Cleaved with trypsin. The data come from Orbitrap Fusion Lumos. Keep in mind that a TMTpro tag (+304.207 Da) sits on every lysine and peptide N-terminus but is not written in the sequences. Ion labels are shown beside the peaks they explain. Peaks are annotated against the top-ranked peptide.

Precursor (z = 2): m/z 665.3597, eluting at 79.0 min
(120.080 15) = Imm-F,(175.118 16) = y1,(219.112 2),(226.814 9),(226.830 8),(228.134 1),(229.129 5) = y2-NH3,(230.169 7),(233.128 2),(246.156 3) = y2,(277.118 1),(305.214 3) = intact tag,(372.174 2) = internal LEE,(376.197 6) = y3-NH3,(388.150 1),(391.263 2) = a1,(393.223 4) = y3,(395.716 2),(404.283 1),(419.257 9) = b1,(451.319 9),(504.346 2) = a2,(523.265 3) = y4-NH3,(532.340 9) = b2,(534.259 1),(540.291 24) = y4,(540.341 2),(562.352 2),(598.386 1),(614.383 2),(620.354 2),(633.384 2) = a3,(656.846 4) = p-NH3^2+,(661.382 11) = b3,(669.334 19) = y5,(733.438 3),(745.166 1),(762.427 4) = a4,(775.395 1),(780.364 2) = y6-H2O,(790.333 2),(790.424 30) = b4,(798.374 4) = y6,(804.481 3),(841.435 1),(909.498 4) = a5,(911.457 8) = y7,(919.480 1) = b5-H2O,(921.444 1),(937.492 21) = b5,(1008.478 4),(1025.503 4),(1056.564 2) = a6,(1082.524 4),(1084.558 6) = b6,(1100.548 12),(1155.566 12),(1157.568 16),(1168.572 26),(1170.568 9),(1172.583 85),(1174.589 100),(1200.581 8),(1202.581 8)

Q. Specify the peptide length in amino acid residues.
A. A total of 8 residues.

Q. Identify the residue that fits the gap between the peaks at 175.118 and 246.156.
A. The observed gap, 71.038, agrees with the residue mass of alanine (A), 71.037.

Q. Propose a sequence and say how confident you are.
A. NLEEFFAR (very strong)

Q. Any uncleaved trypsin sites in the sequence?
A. Zero.

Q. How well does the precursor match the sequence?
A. Against the calculated m/z of 665.3597, the error is -0.1 ppm.

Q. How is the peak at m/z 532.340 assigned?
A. The m/z 532.340 peak is b2, meaning the first 2 residues (NL), charge 1+.

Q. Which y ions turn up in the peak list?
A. y1, y2, y3, y4, y5, y6 and y7.